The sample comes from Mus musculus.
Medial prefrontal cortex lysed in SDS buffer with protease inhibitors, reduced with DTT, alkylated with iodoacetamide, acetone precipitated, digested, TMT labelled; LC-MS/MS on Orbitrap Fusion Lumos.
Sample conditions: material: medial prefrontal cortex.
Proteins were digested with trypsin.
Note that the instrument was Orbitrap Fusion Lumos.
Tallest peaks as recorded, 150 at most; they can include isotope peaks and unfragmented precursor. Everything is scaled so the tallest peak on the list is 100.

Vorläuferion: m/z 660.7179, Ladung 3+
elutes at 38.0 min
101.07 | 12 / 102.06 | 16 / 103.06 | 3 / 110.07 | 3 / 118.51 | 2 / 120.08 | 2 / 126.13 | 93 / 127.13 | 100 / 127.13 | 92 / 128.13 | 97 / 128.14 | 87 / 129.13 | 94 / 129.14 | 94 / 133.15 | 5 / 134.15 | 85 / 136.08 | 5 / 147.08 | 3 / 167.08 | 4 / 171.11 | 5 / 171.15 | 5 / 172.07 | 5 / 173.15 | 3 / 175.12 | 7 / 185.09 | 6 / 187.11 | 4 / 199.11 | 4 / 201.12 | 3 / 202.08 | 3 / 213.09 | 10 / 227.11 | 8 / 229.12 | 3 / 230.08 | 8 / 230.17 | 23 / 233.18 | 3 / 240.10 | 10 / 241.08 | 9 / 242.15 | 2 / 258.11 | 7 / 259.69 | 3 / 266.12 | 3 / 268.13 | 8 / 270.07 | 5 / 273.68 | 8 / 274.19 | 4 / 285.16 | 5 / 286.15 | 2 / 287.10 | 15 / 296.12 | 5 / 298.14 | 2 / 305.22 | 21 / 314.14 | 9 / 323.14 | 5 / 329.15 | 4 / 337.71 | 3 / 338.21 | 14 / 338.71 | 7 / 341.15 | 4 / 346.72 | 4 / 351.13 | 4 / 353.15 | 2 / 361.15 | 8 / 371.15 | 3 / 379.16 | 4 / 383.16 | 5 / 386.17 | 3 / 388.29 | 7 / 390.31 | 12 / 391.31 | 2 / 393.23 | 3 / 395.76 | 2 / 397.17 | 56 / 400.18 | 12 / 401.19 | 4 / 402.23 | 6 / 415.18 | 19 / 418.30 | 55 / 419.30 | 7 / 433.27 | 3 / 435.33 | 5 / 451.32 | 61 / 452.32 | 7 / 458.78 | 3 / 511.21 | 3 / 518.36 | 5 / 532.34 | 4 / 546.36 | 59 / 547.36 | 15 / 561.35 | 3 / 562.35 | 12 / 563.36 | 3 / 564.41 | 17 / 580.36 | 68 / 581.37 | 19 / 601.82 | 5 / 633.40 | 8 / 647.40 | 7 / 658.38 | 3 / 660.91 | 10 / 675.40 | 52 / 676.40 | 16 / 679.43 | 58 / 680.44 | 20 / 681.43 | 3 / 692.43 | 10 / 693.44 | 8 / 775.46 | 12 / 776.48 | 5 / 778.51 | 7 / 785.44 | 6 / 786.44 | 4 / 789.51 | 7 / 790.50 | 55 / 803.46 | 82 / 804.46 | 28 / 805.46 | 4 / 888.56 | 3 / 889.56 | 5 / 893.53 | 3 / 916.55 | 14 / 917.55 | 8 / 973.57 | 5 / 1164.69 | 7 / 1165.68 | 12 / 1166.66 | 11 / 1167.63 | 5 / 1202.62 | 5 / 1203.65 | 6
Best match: [TMTpro]-LQEQLGNDVVEK[TMTpro] (prob. 99%)
Molecular formula: C74[13C]14H148N18[15N]4O28; Matched intensity: 74%; Bonds covered: 11 of 11; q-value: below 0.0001; Protein: Phosphomannomutase 2 (Pmm2, Q9Z2M7); Position in protein: 48-59; Species: Mus musculus; Stretches of unproven order: none
Assignments: imm. Q 101.07, imm. E 102.06, imm. E isotope 103.06, reporter ion 126.13, reporter ion 127.13, reporter ion 127.13, reporter ion 128.13, reporter ion 128.14, reporter ion 129.13, reporter ion 129.14, reporter ion 133.15, reporter ion 134.15, internal LG 171.11, internal GN 172.07, internal VE-CO 201.12, internal ND-CO 202.08, internal VE 229.12, internal ND 230.08, internal QE-H2O 240.10, internal QL 242.15, internal QE 258.11, internal LGN 285.16, internal GND 287.10, whole tag 305.22, internal NDV 329.15, internal QEQ 386.17, a1 390.31, a1 isotope 391.31, internal LGND 400.18, internal LGND isotope 401.19, b1 418.30, b1 isotope 419.30, y1 451.32, y1 isotope 452.32, a2 518.36, b2 546.36, b2 isotope 547.36, y2-H2O 562.35, y2-H2O isotope 563.36, y2 580.36, y2 isotope 581.37, a3 647.40, b3-NH3 658.38, b3 675.40, b3 isotope 676.40, y3 679.43, y3 isotope 680.44, y4 778.51, b4 803.46, b4 isotope 804.46, b4 2nd isotope 805.46, y5 893.53, b5 916.55, b5 isotope 917.55, b6 973.57